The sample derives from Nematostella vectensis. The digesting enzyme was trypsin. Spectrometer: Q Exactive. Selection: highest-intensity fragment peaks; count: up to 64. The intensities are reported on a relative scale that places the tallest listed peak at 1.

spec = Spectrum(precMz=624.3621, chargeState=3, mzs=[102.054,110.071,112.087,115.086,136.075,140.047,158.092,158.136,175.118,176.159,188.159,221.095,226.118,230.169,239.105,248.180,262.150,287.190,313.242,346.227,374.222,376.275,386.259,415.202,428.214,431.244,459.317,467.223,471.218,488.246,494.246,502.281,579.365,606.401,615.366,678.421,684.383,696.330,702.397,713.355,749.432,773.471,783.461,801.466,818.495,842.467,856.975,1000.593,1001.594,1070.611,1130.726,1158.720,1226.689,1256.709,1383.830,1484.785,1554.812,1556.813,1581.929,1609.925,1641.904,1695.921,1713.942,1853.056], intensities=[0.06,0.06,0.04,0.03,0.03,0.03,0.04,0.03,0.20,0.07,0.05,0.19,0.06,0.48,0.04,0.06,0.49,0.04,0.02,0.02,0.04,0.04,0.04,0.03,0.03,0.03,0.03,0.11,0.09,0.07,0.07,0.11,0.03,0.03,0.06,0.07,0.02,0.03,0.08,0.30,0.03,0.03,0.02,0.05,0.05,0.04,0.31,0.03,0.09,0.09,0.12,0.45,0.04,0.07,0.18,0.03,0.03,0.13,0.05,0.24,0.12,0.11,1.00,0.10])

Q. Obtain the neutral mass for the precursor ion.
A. (m/z − 1.00728) × 3 = 1870.064 Da.

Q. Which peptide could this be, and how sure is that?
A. (+229.16)-GSGALSVK(+229.16)PQPESR, probability 0.99

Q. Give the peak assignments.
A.
| m/z | ion |
|---|---|
| 262.150 | y(2) |
| 230.169 | tag ion |
| 1158.720 | b(8) |
| 713.355 | y(6) |
| 1609.925 | b(12) |
| 175.118 | y(1) |
| 1383.830 | b(10) |
| 1130.726 | a(8) |
| 502.281 | b(4) |
| 1070.611 | y(7) |
| 471.218 | y(4)-NH3 |
| 702.397 | b(6) |
| 488.246 | y(4) |
| 1256.709 | y(9) |
| 226.118 | int(PQ) |
| 615.366 | b(5) |
| 102.054 | immonium E |
| 1581.929 | a(12) |
| 801.466 | b(7) |
| 287.190 | b(1) |
| 158.092 | y(1)-NH3 |
| 112.087 | immonium R-NH3 |
| 374.222 | b(2) |
| 749.432 | y(12)^2 |
| 431.244 | b(3) |
| 696.330 | y(6)-NH3 |
| 773.471 | a(7) |
| 783.461 | b(7)-H2O |
| 346.227 | a(2) |
| 684.383 | b(6)-H2O |